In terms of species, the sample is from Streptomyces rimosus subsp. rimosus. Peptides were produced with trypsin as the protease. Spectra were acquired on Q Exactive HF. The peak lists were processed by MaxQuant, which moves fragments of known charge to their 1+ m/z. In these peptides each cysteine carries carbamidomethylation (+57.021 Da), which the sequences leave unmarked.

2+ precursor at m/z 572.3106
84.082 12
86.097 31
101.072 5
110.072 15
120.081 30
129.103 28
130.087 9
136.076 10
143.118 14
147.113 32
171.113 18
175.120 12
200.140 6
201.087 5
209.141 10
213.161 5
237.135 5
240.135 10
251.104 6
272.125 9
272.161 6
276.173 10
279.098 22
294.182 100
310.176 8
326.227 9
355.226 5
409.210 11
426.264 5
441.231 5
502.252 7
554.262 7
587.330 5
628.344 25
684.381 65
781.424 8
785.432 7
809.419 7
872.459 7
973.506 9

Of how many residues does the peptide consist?
13 amino acid residues.

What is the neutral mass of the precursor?
Multiplying (m/z − 1.00728) by 2 gives a neutral mass of 1142.607 Da.

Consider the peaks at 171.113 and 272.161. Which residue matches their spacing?
Peak-to-peak difference 101.048; matches threonine (T), residue mass 101.048.

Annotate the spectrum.
684.381: y8 | 86.097: imm. L/I | 171.113: b2 | 143.118: a2 | 175.120: y1 | 973.506: y11 | 785.432: y9 | 872.459: y10 | 272.161: b3 | 587.330: y7

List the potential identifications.
AVTSTPGGGGAIR 0.99

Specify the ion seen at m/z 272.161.
At m/z 272.161: b3, corresponding to the first 3 residues (AVT), charge 1+.

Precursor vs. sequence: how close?
Using the theoretical m/z of 572.3095, one obtains an error of +2.0 ppm.

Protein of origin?
N-acylneuraminate cytidylyltransferase (neuA, A0ABY3YZH3), residues 381 to 393.